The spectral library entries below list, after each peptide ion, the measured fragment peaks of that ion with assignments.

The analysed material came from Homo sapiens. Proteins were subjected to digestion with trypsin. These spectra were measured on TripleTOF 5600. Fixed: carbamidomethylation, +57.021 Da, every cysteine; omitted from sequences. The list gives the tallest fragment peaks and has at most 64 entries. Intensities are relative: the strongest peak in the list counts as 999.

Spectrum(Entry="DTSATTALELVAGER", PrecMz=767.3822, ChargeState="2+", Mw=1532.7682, peakList={86.098: (291, "imm(L/I)"), 120.083: 151, 136.076: 120, 175.120: (120, "y1"), 185.091: 144, 217.084: (169, "b2"), 234.143: 151, 256.156: 144, 258.108: (193, "internal-AGE"), 261.146: 121, 268.077: 144, 268.098: 193, 284.125: 144, 286.104: (412, "b3-H2O"), 314.163: 127, 324.115: 121, 325.151: 169, 342.116: 121, 344.153: (121, "y3-NH3"), 357.146: (267, "b4-H2O"), 361.177: (346, "y3"), 375.145: (144, "b4"), 380.168: 175, 396.192: 121, 410.171: 145, 415.185: (133, "y4-NH3"), 415.211: 145, 430.196: 247, 432.214: (497, "y4"), 458.188: (151, "b5-H2O"), 461.249: 133, 518.250: 200, 526.216: 120, 531.291: (265, "y5"), 559.251: 144, 594.257: 121, 612.273: 134, 630.259: 241, 644.369: (614, "y6"), 725.352: 152, 736.331: 121, 749.390: 144, 754.348: 127, 773.419: (999, "y7"), 820.432: 122, 886.452: 123, 886.499: (566, "y8"), 886.517: 318, 887.475: 193, 957.528: (785, "y9"), 957.567: 270, 1058.545: 296, 1058.568: 195, 1058.599: (296, "y10"), 1058.627: 171, 1059.576: 363, 1102.584: (205, "b11"), 1159.610: (662, "y11"), 1159.654: 245, 1160.640: 291, 1193.606: 127, 1230.642: (385, "b13"), 1248.625: 133, 1317.693: (352, "y13")})
Certainty: near certain

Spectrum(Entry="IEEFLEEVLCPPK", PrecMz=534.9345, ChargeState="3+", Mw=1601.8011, peakList={86.094: (330, "imm(L/I)"), 102.056: (135, "imm(E)"), 120.076: 194, 130.083: 77, 185.161: 135, 215.132: 140, 226.161: 96, 229.120: 96, 230.113: 77, 231.106: 77, 241.078: 116, 243.129: (232, "b2"), 244.169: (212, "y2"), 260.141: 87, 261.162: 82, 274.119: (135, "internal-LC"), 277.112: 96, 328.190: 78, 341.216: (999, "y3"), 342.202: (82, "internal-EVL"), 354.151: 96, 372.170: (294, "b3"), 373.184: 136, 390.201: (154, "internal-EFL"), 406.159: (216, "internal-EEF"), 423.187: 77, 457.255: 83, 459.181: 82, 471.250: 82, 483.225: 87, 491.242: 136, 501.224: (196, "b4-H2O"), 501.246: (686, "y4"), 503.292: 116, 504.297: 145, 519.252: (269, "b4"), 614.298: 136, 614.326: (917, "y5"), 614.354: 115, 616.361: 101, 632.310: 154, 632.344: 114, 633.336: 96, 641.320: 82, 648.290: 96, 649.298: 102, 660.316: 103, 663.369: 96, 713.401: (403, "y6"), 717.369: 96, 731.409: 213, 743.367: (82, "b6-H2O"), 761.377: (126, "b6"), 777.322: 140, 824.434: (135, "y7-H2O"), 842.403: 77, 842.448: (348, "y7"), 845.387: 77, 855.425: 106, 872.425: 82, 890.406: (255, "b7"), 953.437: 107, 971.480: (101, "y8")})
Certainty: near certain